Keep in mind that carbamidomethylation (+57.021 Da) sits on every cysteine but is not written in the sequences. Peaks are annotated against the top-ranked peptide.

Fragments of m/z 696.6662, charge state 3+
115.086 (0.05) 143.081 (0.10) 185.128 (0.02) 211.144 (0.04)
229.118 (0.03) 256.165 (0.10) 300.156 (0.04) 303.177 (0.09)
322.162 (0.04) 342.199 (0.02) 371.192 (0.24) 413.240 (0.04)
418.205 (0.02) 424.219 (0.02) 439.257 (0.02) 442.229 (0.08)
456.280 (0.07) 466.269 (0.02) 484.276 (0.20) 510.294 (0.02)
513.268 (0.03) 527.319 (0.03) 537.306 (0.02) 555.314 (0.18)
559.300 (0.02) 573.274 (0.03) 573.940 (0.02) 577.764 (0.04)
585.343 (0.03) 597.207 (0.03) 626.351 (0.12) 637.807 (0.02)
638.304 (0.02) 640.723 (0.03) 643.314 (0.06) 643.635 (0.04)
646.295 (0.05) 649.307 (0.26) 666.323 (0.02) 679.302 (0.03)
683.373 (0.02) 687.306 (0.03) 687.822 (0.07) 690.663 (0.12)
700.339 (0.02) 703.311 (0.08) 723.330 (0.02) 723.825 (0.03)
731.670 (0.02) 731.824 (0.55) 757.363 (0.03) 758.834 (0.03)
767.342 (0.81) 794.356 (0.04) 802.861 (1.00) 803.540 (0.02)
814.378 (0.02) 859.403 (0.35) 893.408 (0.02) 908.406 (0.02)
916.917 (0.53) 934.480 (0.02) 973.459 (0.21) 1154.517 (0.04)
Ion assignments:
mz,ion
115.086,a2
143.081,b2
185.128,int(AL)
229.118,int(LD)
256.165,b3
300.156,int(ALD)
303.177,y2
322.162,y6 2+
371.192,b4
413.240,int(ALDL)
418.205,y3
456.280,a5
466.269,b5-H2O
484.276,b5
527.319,a6
537.306,b6-H2O
555.314,b6
577.764,y12 2+
626.351,b7
637.807,b13 2+
638.304,b13 2+ isotope
643.314,y6
646.295,y13 2+
649.307,y20 3+
666.323,b14 2+
683.373,b8
690.663,parent-H2O 3+
700.339,y7
703.311,y14 2+
731.824,y15 2+
757.363,y8
758.834,y16-NH3 2+
767.342,y16 2+
802.861,y17 2+
814.378,y9
859.403,y18 2+
893.408,b20 2+
908.406,y19-NH3 2+
916.917,y19 2+
934.480,b10
973.459,y20 2+
1154.517,y12
Peptide: AALDLAAGNHPDQGGGPGADQR
Confidence: secure
Alternative assignments: none close
PTMs: none
Chemical formula: C85H134N30O32
Error: -0.6 ppm
Matched intensity: 90%
Bond coverage: 15 of 21
Measured neutral mass: 2086.977 Da

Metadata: Conditions of this sample: run type: standard. The method of fragmentation was HCD. The peptides are synthetic standards.